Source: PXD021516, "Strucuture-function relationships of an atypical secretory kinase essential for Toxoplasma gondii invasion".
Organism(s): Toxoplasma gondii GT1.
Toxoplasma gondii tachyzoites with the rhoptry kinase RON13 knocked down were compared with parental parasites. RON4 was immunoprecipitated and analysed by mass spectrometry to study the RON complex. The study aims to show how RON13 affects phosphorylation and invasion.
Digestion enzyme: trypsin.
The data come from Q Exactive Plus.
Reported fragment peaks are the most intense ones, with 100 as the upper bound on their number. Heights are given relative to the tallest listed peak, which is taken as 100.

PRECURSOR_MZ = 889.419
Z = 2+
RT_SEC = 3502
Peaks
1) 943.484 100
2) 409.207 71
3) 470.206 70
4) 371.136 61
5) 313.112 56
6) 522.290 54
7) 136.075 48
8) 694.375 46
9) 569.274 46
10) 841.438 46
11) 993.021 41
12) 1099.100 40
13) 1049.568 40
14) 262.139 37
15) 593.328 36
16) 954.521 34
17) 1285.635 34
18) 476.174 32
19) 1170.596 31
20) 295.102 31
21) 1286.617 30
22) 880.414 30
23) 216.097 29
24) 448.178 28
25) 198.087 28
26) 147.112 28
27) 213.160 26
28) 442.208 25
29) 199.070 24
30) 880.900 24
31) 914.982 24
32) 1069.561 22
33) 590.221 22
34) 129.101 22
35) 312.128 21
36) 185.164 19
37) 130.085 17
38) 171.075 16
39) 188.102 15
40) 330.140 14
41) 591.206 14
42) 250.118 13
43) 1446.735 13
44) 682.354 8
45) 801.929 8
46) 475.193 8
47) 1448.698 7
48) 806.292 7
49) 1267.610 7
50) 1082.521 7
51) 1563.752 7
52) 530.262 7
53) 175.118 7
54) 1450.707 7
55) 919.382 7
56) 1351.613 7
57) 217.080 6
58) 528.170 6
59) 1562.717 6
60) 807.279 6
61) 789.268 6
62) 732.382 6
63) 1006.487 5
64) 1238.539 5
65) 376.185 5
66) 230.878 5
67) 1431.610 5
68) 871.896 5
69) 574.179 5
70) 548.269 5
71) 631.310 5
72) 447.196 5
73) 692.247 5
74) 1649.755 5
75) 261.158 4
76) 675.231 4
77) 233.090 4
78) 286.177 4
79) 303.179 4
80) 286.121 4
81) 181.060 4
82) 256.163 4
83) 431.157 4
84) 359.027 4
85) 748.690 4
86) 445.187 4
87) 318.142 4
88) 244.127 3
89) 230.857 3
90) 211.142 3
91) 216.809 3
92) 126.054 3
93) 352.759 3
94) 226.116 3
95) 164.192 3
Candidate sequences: {"QSNYDTDLFTALFDK": "very high, 99%"}
Modifications: none; Chemical formula: C80H116N18O28; Share of listed intensity explained: 54%; Cleavages seen: 14 of 14; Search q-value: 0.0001; Source protein: Alanine--tRNA ligase (TGGT1_219540, S7WHV1); Observed mass: 1776.823 Da; Order not shown by the fragments: none
Peak annotations: {"147.112": "y(1) +K", "262.139": "y(2) +D", "409.207": "y(3) +F", "522.290": "y(4) +L", "593.328": "y(5) +A", "694.375": "y(6) +T", "841.438": "y(7) +F", "954.521": "y(8) +L", "1069.561": "y(9) +D", "1170.596": "y(10) +T", "1285.635": "y(11) +D", "1448.698": "y(12) +Y", "1562.717": "y(13) +N", "1649.755": "y(14) +S", "216.097": "b(2) +QS", "330.140": "b(3) +N", "129.101": "y(1)-H2O", "130.085": "y(1)-NH3", "244.127": "y(2)-H2O", "1267.610": "y(11)-H2O", "198.087": "b(2)-H2O", "199.070": "b(2)-NH3", "312.128": "b(3)-H2O", "313.112": "b(3)-NH3", "475.193": "b(4)-H2O", "476.174": "b(4)-NH3", "590.221": "b(5)-H2O", "591.206": "b(5)-NH3", "692.247": "b(6)-NH3", "806.292": "b(7)-H2O", "807.279": "b(7)-NH3", "919.382": "b(8)-H2O", "1238.539": "b(11)-H2O", "1351.613": "b(12)-H2O", "188.102": "a(2)", "880.414": "parent-H2O^2", "880.900": "parent-NH3^2", "217.080": "int(DT)", "261.158": "int(LF)", "286.177": "int(TAL)", "376.185": "int(DLF)", "136.075": "immonium Y"}